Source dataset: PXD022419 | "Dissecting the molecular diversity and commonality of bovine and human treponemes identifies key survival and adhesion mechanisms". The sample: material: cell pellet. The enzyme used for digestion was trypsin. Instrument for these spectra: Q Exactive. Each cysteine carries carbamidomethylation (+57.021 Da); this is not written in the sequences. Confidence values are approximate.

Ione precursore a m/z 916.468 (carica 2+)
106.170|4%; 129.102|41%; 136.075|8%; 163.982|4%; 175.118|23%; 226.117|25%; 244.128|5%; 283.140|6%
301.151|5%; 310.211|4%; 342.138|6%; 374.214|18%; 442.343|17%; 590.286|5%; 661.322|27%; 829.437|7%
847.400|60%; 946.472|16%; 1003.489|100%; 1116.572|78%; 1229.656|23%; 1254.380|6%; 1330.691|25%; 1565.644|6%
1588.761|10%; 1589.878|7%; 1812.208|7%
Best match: DKGSNTLLGVWASEAQR, probability 99%
PTMs: none
Theoretical neutral mass: 1830.9224 Da
Share of listed intensity explained: 78%
Protein match: 5'-Nucleotidase C-terminal domain-containing protein (HMPREF9195_01411, A0AA87NRB0)
Position in protein: 361-377
Neutral mass: 1830.921 Da
Peak annotations: 175.118 is y1 +R; 374.214 is y3 +AQ; 590.286 is y5 +SE; 661.322 is y6 +A; 847.400 is y7 +W; 946.472 is y8 +V; 1003.489 is y9 +G; 1116.572 is y10 +L; 1229.656 is y11 +L; 1330.691 is y12 +T; 244.128 is b2 +DK; 301.151 is b3 +G; 829.437 is b8; 226.117 is b2-H2O; 283.140 is b3-H2O